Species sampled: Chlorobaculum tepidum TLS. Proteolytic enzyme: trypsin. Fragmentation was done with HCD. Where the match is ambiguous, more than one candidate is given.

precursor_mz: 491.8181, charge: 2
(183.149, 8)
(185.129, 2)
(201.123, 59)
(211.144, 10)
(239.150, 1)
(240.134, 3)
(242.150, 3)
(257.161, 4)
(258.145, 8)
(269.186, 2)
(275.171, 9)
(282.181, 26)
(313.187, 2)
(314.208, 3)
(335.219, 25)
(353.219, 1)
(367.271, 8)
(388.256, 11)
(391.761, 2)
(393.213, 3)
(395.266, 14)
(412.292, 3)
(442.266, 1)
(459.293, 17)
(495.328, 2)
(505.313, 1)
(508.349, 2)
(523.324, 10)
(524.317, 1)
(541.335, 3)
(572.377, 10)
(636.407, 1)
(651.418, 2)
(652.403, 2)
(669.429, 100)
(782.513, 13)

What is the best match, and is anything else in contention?
SLIPLALQK [confident]

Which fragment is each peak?
183.149 internal IP-CO, 185.129 internal LA, 201.123 b2, 211.144 internal IP, 242.150 internal LQ, 257.161 y2-H2O, 258.145 y2-NH3, 275.171 y2, 282.181 internal PLA, 313.187 internal ALQ, 314.208 b3, 335.219 y6²⁺, 388.256 y3, 391.761 y7²⁺, 395.266 internal IPLA, 442.266 y4-NH3, 459.293 y4, 523.324 internal PLALQ, 572.377 y5, 652.403 y6-NH3, 669.429 y6, 782.513 y7